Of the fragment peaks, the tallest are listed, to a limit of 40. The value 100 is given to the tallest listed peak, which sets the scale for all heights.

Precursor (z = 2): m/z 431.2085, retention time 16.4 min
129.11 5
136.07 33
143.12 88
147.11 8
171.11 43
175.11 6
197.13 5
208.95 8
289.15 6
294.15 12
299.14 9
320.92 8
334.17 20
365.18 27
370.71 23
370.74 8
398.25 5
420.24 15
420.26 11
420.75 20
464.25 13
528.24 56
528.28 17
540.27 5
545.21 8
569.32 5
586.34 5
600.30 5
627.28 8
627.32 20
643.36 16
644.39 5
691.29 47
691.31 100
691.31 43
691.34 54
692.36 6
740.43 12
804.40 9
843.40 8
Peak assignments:
147.11,y1 +K
294.15,y2 +M(ox)
365.18,y3 +A
528.24,y4 +Y
691.31,y5 +Y
804.40,y6 +L
171.11,b2 +GL
334.17,b3 +Y
464.25,y4-CH4SO
143.12,a2
136.07,imm Y
Candidates, best first: {"GLYYAM(ox)K": 0.99}
PTMs: oxidation on M6; Elemental formula: C40H60N8O11S; Calculated mass: 860.4102 Da; Precursor error: -9.0 ppm; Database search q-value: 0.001; Taxon: Opisthorchis viverrini; Stretches of unproven order: none

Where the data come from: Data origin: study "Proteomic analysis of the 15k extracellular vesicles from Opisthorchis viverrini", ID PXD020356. The sample was taken from Opisthorchis viverrini. Sample details: material: extracellular vesicles pelleting at 15,000 g (microvesicles); extract: EV cargo (luminal) proteins. The peptides come from proteins digested with trypsin. Source instrument: TripleTOF 6600.